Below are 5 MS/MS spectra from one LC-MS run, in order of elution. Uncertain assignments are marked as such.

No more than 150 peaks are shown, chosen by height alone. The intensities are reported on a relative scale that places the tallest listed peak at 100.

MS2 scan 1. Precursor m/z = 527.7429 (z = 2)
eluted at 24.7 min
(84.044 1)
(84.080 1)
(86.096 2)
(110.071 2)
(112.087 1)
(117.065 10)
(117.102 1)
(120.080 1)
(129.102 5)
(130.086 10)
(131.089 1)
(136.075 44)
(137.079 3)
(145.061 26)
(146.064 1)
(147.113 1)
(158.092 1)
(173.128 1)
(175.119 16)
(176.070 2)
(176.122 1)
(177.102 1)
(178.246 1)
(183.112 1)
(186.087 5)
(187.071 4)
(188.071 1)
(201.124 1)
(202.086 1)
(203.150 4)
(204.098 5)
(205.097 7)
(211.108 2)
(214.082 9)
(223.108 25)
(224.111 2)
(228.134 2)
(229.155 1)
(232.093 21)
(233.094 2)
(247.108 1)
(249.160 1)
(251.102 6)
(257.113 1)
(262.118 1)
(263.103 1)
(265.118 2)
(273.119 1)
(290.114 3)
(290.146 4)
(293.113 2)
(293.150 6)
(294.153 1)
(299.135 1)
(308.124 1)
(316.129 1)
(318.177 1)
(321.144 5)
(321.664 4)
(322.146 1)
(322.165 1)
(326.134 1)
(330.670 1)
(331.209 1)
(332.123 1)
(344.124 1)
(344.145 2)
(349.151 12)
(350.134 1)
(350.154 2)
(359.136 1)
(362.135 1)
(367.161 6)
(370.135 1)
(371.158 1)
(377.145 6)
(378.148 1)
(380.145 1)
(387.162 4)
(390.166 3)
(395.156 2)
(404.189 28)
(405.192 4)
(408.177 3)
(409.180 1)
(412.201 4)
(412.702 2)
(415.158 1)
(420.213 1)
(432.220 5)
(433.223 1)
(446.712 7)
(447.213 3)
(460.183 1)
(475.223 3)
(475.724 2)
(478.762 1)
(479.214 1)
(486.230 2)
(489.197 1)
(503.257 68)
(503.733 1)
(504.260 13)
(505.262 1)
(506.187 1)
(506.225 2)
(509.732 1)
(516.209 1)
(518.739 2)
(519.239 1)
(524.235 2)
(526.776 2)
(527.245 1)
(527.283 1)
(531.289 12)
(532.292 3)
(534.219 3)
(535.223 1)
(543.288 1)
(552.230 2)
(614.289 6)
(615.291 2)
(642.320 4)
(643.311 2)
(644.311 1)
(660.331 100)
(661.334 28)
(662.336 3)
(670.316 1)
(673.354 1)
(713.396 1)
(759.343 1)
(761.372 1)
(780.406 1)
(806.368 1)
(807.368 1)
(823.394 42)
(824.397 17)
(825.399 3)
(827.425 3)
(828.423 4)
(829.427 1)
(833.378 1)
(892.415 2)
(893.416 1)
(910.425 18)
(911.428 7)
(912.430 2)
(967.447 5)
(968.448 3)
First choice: SGSYEVNE(+14.02)R (0.90)
Precursor error: -1.4 ppm; Explained intensity: 64%; Observed mass: 1053.471 Da
What each peak is: 175.12 is y_1, 318.18 is y_2, 432.22 is y_3, 531.29 is y_4, 660.33 is y_5, 330.67 is y_5^2, 823.39 is y_6, 412.20 is y_6^2, 910.43 is y_7, 967.45 is y_8, 145.06 is b_2, 232.09 is b_3, 395.16 is b_4, 158.09 is y_1-17, 642.32 is y_5-18, 321.66 is y_5-18^2, 806.37 is y_6-17, 892.42 is y_7-18, 446.71 is y_7-18^2, 475.22 is y_8-18^2, 214.08 is b_3-18, 377.15 is b_4-18, 506.19 is b_5-18, 117.07 is a_2, 204.10 is a_3, 367.16 is a_4, 518.74 is precursor-18^2, 223.11 is int(SY-28), 233.09 is int(SY-18), 251.10 is int(SY), 265.12 is int(YE-28), 290.11 is int(GSY-18), 293.11 is int(YE), 308.12 is int(GSY), 362.14 is int(SYE-18), 380.15 is int(SYE), 479.21 is int(SYEV), 506.23 is int(YEVN), 84.04 is Imm-E-18, 112.09 is Imm-R-17, 136.08 is Imm-Y, 137.08 is Imm-Y+i, 146.06 is b_2+i, 176.12 is y_1+i, 224.11 is int(SY-28)+i, 322.17 is y_5-18^2+i, 378.15 is b_4-18+i, 412.70 is y_6^2+i, 433.22 is y_3+i, 447.21 is y_7-18^2+i, 475.72 is y_8-18^2+i, 519.24 is precursor-18^2+i, 532.29 is y_4+i, 661.33 is y_5+i, 662.34 is y_5+2i, 807.37 is y_6-17+i, 824.40 is y_6+i, 825.40 is y_6+2i, 893.42 is y_7-18+i, 911.43 is y_7+i, 912.43 is y_7+2i, 968.45 is y_8+i

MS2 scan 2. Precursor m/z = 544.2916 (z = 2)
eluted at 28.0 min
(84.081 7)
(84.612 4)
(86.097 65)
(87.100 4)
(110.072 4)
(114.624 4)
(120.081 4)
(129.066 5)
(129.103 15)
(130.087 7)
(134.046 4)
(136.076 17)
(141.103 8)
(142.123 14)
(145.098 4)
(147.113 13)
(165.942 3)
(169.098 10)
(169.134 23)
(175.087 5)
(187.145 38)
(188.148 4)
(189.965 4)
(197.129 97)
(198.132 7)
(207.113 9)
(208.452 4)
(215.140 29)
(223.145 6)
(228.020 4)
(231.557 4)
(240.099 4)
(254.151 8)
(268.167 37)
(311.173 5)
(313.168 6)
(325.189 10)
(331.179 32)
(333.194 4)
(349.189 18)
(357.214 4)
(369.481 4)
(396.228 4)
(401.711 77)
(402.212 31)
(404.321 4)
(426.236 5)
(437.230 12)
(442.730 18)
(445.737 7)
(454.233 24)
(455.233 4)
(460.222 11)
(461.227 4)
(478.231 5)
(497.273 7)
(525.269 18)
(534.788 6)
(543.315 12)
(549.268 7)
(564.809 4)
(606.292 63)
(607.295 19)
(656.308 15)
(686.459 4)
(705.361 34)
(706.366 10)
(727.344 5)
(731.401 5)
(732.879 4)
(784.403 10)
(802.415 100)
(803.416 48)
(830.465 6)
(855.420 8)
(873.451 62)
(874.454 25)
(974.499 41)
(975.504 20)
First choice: ITAPVGAEW(+15.99)K (0.75); alternatively something unlisted (0.25)
Observed mass: 1086.569 Da
What each peak is: 147.11 is y_1, 349.19 is y_2, 478.23 is y_3, 549.27 is y_4, 606.29 is y_5, 705.36 is y_6, 802.42 is y_7, 401.71 is y_7^2, 873.45 is y_8, 437.23 is y_8^2, 974.50 is y_9, 215.14 is b_2, 129.10 is y_1-18, 130.09 is y_1-17, 331.18 is y_2-18, 460.22 is y_3-18, 784.40 is y_7-18, 197.13 is b_2-18, 268.17 is b_3-18, 187.15 is a_2, 129.07 is int(GA), 141.10 is int(AP-28), 169.10 is int(AP), 254.15 is int(PVG), 325.19 is int(APVG), 454.23 is int(PVGAE), 656.31 is int(PVGAEW(+15.99)), 84.08 is Imm-K-17, 86.10 is Imm-L/I, 87.10 is Imm-L/I+i, 188.15 is a_2+i, 198.13 is b_2-18+i, 402.21 is y_7^2+i, 455.23 is int(PVGAE)+i, 461.23 is y_3-18+i, 607.30 is y_5+i, 706.37 is y_6+i, 803.42 is y_7+i, 874.45 is y_8+i, 975.50 is y_9+i

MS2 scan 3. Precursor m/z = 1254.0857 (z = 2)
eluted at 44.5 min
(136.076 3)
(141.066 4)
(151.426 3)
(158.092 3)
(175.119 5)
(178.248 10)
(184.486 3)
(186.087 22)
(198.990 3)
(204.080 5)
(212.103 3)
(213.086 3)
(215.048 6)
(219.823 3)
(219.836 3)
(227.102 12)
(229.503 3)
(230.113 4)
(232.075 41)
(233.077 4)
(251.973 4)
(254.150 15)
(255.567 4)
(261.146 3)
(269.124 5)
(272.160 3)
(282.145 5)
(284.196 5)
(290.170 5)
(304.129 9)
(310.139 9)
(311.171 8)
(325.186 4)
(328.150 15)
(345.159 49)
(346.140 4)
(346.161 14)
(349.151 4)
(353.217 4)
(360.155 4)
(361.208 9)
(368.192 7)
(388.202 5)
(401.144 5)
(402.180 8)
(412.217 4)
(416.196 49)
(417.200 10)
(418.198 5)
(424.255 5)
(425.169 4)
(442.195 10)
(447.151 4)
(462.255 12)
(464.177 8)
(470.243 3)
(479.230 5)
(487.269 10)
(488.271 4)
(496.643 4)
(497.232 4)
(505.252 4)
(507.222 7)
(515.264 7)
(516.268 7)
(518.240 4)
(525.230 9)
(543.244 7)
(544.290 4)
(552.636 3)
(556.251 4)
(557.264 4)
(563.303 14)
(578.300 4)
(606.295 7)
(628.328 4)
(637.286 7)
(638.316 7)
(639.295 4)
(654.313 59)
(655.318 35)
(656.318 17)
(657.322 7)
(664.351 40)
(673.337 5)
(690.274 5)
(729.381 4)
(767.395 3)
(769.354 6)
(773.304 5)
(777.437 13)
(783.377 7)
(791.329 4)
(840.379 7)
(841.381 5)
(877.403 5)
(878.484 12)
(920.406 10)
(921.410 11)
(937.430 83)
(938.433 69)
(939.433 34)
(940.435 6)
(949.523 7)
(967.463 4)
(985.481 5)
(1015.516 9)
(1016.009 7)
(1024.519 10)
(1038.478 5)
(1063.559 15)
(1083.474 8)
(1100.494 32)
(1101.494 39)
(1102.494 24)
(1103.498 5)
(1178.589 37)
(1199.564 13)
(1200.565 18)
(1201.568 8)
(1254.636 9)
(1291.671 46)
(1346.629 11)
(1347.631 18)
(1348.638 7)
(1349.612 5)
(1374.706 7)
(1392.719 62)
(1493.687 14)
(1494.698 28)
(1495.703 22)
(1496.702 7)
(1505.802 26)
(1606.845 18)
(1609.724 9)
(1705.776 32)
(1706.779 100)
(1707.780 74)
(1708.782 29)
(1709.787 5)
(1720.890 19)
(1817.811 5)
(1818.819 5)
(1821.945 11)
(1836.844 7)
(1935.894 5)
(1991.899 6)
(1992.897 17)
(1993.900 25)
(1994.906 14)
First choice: AC(+57.02)IAVGTQPDFFVYPGEPHNMR as its M+1 isotope (0.99)
Explained intensity: 61%; Observed mass: 2506.157 Da (M+1 peak)
What each peak is: 175.12 is y_1, 557.26 is y_4, 654.31 is y_5, 840.38 is y_7, 937.43 is y_8, 1100.49 is y_9, 1199.56 is y_10, 1346.63 is y_11, 1493.69 is y_12, 1705.78 is y_14, 1991.90 is y_17, 232.08 is b_2, 345.16 is b_3, 416.20 is b_4, 515.26 is b_5, 673.34 is b_7, 158.09 is y_1-17, 637.29 is y_5-17, 920.41 is y_8-17, 1083.47 is y_9-17, 783.38 is b_8-18, 1706.78 is b_16-17, 204.08 is a_2, 388.20 is a_4, 487.27 is a_5, 284.20 is int(IAV), 360.16 is int(PDF), 442.20 is int(TQPD), 507.22 is int(PDFF), 606.30 is int(PDFFV), 769.35 is int(PDFFVY), 136.08 is Imm-Y, 233.08 is b_2+i, 346.16 is b_3+i, 417.20 is b_4+i, 488.27 is a_5+i, 516.27 is b_5+i, 655.32 is y_5+i, 656.32 is y_5+2i, 657.32 is y_5+3i, 841.38 is y_7+i, 921.41 is y_8-17+i, 938.43 is y_8+i, 939.43 is y_8+2i, 940.44 is y_8+3i, 1101.49 is y_9+i, 1102.49 is y_9+2i, 1103.50 is y_9+3i, 1200.57 is y_10+i, 1201.57 is y_10+2i, 1347.63 is y_11+i, 1348.64 is y_11+2i, 1494.70 is y_12+i, 1495.70 is y_12+2i, 1496.70 is y_12+3i, 1707.78 is b_16-17+i, 1708.78 is b_16-17+2i, 1709.79 is b_16-17+3i, 1992.90 is y_17+i, 1993.90 is y_17+2i, 1994.91 is y_17+3i

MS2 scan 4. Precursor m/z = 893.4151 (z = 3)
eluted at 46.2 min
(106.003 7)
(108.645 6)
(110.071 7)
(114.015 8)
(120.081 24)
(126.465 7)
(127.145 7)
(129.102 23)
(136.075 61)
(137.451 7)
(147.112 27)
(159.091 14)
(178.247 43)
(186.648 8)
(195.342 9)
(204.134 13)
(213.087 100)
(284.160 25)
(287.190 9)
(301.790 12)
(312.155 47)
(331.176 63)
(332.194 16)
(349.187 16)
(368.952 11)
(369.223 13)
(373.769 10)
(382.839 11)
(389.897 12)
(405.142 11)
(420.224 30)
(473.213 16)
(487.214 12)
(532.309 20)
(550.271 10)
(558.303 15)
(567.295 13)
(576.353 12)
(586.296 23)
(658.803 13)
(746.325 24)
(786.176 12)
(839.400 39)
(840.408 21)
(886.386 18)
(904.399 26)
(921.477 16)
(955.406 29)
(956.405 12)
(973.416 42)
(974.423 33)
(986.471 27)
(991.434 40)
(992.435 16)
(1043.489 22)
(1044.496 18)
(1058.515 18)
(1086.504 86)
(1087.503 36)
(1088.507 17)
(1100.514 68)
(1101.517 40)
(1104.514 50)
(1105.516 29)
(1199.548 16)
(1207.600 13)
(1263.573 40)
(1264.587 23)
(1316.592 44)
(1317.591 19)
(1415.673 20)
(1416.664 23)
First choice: ATYHLC(+57.02)GTSLPDVYGGFGTNFAW(+15.99)K (0.90)
Precursor error: -1.4 ppm; Explained intensity: 76%; Observed mass: 2677.223 Da
What each peak is: 147.11 is y_1, 349.19 is y_2, 420.22 is y_3, 567.30 is y_4, 839.40 is y_7, 986.47 is y_8, 1043.49 is y_9, 1100.51 is y_10, 1263.57 is y_11, 473.21 is b_4, 586.30 is b_5, 746.33 is b_6, 904.40 is b_8, 991.43 is b_9, 1104.51 is b_10, 1316.59 is b_12, 658.80 is b_12^2, 1415.67 is b_13, 129.10 is y_1-18, 331.18 is y_2-18, 550.27 is y_4-17, 886.39 is b_8-18, 973.42 is b_9-18, 487.21 is b_9-18^2, 1086.50 is b_10-18, 558.30 is a_5, 213.09 is int(PD), 312.16 is int(PDV), 110.07 is Imm-H, 120.08 is Imm-F, 136.08 is Imm-Y, 159.09 is Imm-W, 840.41 is y_7+i, 974.42 is b_9-18+i, 992.44 is b_9+i, 1044.50 is y_9+i, 1087.50 is b_10-18+i, 1088.51 is b_10-18+2i, 1101.52 is y_10+i, 1105.52 is b_10+i, 1264.59 is y_11+i, 1317.59 is b_12+i

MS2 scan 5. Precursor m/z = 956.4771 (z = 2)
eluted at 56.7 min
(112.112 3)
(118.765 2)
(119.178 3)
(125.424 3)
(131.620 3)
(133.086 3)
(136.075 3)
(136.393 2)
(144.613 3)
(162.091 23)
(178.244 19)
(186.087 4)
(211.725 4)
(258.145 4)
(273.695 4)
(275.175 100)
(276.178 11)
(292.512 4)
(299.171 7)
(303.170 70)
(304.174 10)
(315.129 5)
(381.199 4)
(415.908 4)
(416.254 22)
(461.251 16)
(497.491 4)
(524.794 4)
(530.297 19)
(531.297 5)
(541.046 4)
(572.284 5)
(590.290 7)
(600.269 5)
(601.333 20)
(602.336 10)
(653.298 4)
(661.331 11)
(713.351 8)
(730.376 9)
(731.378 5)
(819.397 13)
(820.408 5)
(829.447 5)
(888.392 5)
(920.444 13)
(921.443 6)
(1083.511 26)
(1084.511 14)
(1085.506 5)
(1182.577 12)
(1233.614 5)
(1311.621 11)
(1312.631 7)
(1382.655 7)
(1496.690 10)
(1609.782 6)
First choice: (+26.02)-LYLNAEVYTGTAEWQK (0.85); alternatively something unlisted (0.15)
Precursor error: -0.9 ppm; Explained intensity: 83%; Observed mass: 1910.940 Da
What each peak is: 275.18 is y_2, 461.25 is y_3, 590.29 is y_4, 661.33 is y_5, 819.40 is y_7, 920.44 is y_8, 1083.51 is y_9, 1182.58 is y_10, 1311.62 is y_11, 1382.66 is y_12, 1496.69 is y_13, 1609.78 is y_14, 303.17 is b_2, 416.25 is b_3, 530.30 is b_4, 601.33 is b_5, 730.38 is b_6, 829.45 is b_7, 258.15 is y_2-17, 572.28 is y_4-18, 713.35 is b_6-17, 1233.61 is b_11-18, 112.11 is a_1, 186.09 is int(NA), 299.17 is int(LNA), 315.13 is int(NAE), 136.08 is Imm-Y, 276.18 is y_2+i, 304.17 is b_2+i, 531.30 is b_4+i, 602.34 is b_5+i, 731.38 is b_6+i, 820.41 is y_7+i, 921.44 is y_8+i, 1084.51 is y_9+i, 1085.51 is y_9+2i, 1312.63 is y_11+i

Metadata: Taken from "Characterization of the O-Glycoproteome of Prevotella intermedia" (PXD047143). Derived from Prevotella intermedia ATCC 25611 = DSM 20706. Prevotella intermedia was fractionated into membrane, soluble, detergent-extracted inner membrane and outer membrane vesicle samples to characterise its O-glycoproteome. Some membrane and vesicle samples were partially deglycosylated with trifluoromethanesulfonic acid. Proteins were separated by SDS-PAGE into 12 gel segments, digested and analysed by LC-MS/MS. Conditions of this sample: strain: ATCC 25611. Proteolysis: trypsin. MS/MS acquired on Orbitrap Fusion Lumos.